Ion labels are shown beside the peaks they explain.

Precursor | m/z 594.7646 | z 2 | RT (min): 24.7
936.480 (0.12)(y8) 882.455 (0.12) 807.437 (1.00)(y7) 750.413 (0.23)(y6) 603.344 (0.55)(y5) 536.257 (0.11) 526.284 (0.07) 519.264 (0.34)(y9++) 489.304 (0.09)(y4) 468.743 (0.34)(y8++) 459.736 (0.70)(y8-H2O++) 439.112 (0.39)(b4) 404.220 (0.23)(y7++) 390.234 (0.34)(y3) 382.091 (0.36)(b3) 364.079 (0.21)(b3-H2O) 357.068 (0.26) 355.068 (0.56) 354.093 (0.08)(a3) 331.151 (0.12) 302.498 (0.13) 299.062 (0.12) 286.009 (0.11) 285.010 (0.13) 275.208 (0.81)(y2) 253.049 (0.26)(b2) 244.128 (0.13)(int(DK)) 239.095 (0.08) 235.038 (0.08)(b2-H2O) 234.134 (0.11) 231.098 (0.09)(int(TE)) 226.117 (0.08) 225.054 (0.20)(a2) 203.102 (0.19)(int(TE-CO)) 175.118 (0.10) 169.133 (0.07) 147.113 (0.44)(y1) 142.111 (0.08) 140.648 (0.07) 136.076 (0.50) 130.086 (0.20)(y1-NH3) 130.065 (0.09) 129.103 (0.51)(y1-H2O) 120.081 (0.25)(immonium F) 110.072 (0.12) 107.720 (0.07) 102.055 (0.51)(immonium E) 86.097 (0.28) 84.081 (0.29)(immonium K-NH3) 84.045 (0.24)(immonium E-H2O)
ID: C(triox)TEGFNVDKK
Confidence: 90%
PTMs: trioxidation on C1
Elemental formula: C48H77N13O20S
Calculated monoisotopic mass: 1187.5129 Da
Precursor mass error: +1.5 ppm
Share of listed intensity explained: 73%
Protein: Vitronectin (VTN, P04004)
Protein positions: 28-37
Species: Homo sapiens
Residues whose order the peaks leave open: none

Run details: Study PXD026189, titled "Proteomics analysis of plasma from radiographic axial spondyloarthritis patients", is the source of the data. The sample was obtained from Homo sapiens. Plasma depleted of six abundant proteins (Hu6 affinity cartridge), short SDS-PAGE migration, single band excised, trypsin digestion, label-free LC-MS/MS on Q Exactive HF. Conditions of this sample: material: depleted plasma; treatment: adalimumab; clinical group: axial spondyloarthritis, non-responder. The peptides come from proteins digested with trypsin. MS used: Q Exactive HF.